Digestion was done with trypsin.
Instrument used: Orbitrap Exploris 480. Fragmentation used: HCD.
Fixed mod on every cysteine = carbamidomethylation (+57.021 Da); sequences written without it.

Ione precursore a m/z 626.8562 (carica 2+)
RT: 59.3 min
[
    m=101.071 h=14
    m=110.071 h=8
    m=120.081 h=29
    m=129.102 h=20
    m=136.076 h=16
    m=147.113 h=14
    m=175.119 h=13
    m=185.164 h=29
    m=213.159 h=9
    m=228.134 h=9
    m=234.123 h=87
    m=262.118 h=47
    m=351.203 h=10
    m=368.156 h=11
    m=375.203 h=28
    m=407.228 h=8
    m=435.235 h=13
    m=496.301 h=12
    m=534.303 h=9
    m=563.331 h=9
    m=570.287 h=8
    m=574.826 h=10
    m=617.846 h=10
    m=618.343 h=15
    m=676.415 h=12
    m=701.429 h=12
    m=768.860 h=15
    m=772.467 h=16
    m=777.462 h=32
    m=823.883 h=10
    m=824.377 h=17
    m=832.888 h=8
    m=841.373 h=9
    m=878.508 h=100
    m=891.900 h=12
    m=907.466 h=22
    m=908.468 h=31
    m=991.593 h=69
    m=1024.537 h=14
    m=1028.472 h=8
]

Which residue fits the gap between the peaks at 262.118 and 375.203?
The separation is 113.085, consistent with leucine or isoleucine (L/I) at residue mass 113.084.

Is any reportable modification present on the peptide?
Nope.

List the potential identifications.
NFLTTIRPYK
Certainty: 99%
Competing matches: none in contention

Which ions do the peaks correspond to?
120.081	F immonium
129.102	y1-H2O
136.076	Y immonium
147.113	y1
234.123	a2
262.118	b2
375.203	b3
407.228	y3
496.301	y8++
563.331	y4
617.846	p-H2O++
618.343	p-NH3++
676.415	y5
777.462	y6
878.508	y7
991.593	y8

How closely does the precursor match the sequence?
theoretical_mz=626.8561; error=+0.2 ppm.

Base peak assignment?
For m/z 878.508, the assignment is y7: the last 7 residues (TTIRPYK), charge 1+.

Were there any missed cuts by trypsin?
None were missed.

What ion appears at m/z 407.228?
The annotation at m/z 407.228 is y3, which stands for the last 3 residues (PYK), charge 1+.